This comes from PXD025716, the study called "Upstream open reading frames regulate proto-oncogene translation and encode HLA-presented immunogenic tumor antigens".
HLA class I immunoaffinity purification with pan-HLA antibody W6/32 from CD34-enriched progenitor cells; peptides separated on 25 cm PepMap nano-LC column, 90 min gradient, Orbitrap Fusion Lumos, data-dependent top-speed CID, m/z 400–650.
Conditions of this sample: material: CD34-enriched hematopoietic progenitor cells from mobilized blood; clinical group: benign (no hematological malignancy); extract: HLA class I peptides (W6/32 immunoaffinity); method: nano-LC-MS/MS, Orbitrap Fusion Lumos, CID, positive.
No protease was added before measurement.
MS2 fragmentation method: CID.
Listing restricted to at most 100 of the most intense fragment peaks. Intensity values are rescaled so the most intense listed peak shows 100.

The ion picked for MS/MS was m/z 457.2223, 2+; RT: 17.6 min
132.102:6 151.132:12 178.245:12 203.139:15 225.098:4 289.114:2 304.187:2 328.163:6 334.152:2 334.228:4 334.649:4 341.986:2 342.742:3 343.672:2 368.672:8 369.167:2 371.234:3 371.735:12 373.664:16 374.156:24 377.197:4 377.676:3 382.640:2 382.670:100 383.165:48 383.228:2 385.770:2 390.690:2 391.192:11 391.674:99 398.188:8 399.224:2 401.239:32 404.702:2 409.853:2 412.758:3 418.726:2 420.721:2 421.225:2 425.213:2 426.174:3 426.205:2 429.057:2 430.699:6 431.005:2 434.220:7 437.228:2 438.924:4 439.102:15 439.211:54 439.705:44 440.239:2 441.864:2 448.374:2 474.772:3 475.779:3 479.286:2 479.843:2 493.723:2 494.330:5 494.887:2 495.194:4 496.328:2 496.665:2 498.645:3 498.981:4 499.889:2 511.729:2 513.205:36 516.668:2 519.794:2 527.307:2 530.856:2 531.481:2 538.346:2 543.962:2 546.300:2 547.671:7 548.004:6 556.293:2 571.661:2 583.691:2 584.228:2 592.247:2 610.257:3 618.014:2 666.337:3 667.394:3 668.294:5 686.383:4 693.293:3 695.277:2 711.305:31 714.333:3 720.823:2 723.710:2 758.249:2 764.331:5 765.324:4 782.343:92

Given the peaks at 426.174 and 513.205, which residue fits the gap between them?
Gap: 87.031 | Match: serine (S) | Residue mass: 87.032

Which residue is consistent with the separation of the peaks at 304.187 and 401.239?
The spacing of 97.052 matches proline (P), whose residue mass is 97.053.

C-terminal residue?
Leucine or isoleucine (L/I)

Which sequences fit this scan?
SHSNSPTAL
Confidence: 0.99

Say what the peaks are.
[(132.102, "y1"), (203.139, "y2"), (225.098, "b2"), (289.114, "internal-SNS"), (304.187, "y3"), (382.670, "b8-H2O++"), (383.165, "b8-NH3++"), (383.228, "y4-H2O"), (391.674, "b8++"), (401.239, "y4"), (404.702, "y8-H2O++"), (426.174, "b4"), (495.194, "b5-H2O"), (513.205, "b5"), (592.247, "b6-H2O"), (610.257, "b6"), (693.293, "b7-H2O"), (711.305, "b7"), (764.331, "b8-H2O"), (765.324, "b8-NH3"), (782.343, "b8")]

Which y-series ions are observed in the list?
y1, y2, y3 and y4.

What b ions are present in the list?
b2, b4, b5, b6, b7 and b8.